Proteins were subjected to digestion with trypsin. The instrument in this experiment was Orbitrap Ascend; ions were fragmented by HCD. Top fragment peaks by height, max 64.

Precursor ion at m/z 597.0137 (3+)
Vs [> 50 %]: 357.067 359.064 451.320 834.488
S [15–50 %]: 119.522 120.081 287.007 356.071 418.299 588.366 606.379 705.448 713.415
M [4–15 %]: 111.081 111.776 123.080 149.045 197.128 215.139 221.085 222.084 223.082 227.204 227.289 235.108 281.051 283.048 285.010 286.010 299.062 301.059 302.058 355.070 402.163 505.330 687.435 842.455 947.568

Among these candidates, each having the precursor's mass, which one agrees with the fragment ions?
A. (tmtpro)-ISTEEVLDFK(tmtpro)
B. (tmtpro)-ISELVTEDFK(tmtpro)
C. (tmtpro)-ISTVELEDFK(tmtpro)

C, sequence (tmtpro)-ISTVELEDFK(tmtpro). Matches among the b and y ions: 5 for A, 6 for B and 9 for C.

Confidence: high
Fragment annotation:
451.320  y1
713.415  y3
842.455  y4
418.299  b1
505.330  b2
606.379  b3
705.448  b4
834.488  b5
947.568  b6
588.366  b3-H2O
687.435  b4-H2O
120.081  immonium F